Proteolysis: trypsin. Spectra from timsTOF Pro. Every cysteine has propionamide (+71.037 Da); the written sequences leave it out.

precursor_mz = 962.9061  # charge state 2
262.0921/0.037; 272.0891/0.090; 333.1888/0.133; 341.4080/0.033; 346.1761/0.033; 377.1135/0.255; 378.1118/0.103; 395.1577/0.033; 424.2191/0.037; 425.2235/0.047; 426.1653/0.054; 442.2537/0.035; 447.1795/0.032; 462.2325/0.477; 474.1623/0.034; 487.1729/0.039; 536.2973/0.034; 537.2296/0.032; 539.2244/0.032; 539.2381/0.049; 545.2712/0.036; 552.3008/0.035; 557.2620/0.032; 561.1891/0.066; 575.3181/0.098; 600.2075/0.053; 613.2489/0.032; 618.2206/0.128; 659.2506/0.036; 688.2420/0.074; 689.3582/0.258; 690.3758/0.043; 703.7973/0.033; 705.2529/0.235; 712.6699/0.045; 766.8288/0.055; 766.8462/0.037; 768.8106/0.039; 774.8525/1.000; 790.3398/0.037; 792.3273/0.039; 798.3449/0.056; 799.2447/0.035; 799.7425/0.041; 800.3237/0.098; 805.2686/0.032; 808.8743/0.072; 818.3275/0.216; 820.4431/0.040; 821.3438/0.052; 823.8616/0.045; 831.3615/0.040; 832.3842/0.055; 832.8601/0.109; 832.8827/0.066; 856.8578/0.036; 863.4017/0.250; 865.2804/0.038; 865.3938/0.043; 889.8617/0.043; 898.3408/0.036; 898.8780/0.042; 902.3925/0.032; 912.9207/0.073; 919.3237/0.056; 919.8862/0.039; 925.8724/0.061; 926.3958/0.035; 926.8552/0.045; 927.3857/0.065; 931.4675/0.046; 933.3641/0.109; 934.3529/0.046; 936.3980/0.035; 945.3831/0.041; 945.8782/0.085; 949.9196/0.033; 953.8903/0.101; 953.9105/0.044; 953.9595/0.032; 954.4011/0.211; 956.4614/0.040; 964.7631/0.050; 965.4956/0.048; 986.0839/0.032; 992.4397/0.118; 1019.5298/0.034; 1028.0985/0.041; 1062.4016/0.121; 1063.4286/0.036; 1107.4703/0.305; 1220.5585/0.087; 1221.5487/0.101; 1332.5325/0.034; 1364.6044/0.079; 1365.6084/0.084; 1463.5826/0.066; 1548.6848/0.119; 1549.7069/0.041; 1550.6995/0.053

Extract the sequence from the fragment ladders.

The precursor sits at m/z 962.9061 with charge 2+, so the neutral mass is 1923.798 Da.

The y series is read from the C-terminus and starts from water plus a proton (19.018):
y? 333.1888: +314.1710 = a gap that may be K + W (this step gives no order)
y? 462.2325: +129.0437 = E
y? 575.3181: +113.0856 = L/I
y? 689.3582: +114.0401 = N
y? 863.4017: +174.0435 = C(+71.04)
y? 992.4397: +129.0380 = E
y? 1107.4703: +115.0306 = D
y? 1220.5585: +113.0882 = L/I
y? 1364.6044: +144.0459 = a gap that may be G + S (this step gives no order)
y? 1548.6848: +184.0804 = a gap that may be P + S (this step gives no order)
Remainder from the last y ion to MH+: 376.12 = residues left unassigned

From a start of one proton (1.007), the b ions read from the N-terminal end:
b? 377.1135: +376.1062 = residues left unassigned
b? 474.1623: +97.0488 = P
b? 561.1891: +87.0268 = S
b? 618.2206: +57.0315 = G
b? 705.2529: +87.0323 = S
b? 818.3275: +113.0746 = L/I
b? 933.3641: +115.0366 = D
b? 1062.4016: +129.0375 = E
b? 1463.5826: +401.1810 = residues left unassigned

Together the steps give [376.1062 Da]PSGSLDECNLE[314.1710 Da], with each open stretch written as its mass. Each L may be isoleucine.

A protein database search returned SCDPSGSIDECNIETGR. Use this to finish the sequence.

SC[Propionamide]D weighs 376.105, for the gap of 376.1062.
TGR weighs 314.170, for the gap of 314.1710.
The peptide's calculated mass is 1923.794 Da.

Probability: 0.99
Fragment ions: 333.1888 -> y3; 377.1135 -> b3; 462.2325 -> y4; 474.1623 -> b4; 561.1891 -> b5; 575.3181 -> y5; 600.2075 -> b6-H2O; 618.2206 -> b6; 689.3582 -> y6; 705.2529 -> b7; 774.8525 -> y14++; 790.3398 -> a8; 800.3237 -> b8-H2O; 818.3275 -> b8; 823.8616 -> y15-NH3++; 863.4017 -> y7; 933.3641 -> b9; 953.8903 -> precursor-H2O++; 954.4011 -> precursor-NH3++; 992.4397 -> y8; 1062.4016 -> b10; 1107.4703 -> y9; 1220.5585 -> y10; 1364.6044 -> y12; 1365.6084 -> y12 iso1; 1463.5826 -> b13; 1548.6848 -> y14